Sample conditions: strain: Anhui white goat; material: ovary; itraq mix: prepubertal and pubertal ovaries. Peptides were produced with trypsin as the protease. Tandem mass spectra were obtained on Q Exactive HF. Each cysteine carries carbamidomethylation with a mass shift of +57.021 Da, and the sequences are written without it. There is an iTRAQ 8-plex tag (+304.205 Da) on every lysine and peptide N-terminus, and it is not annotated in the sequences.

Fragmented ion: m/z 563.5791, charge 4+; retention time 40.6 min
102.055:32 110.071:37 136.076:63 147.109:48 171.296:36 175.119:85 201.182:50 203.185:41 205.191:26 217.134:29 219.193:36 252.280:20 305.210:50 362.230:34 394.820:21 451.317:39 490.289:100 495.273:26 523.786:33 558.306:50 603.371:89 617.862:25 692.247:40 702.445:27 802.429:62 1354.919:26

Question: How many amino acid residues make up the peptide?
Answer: It contains 16 residues.

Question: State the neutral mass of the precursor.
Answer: 2250.287 Da. Working: subtract the proton mass 1.00728 from the m/z, then multiply by 4.

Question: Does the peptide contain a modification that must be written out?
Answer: No reportable modification.

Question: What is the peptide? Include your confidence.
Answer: GQLVLSDKPFPGASAR (prob. 0.99)

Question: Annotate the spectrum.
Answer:
ion	m/z
y1	175.12
y6	558.31
y8	802.43
y9++	617.86
b1	362.23
b2	490.29
b3	603.37
b4	702.45
intact tag	305.21

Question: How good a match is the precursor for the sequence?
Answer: Error in ppm: -3.2 (calculated m/z 563.5809).

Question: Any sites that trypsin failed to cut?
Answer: No site was missed.

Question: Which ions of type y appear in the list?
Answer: y1, y6, y8 and y9.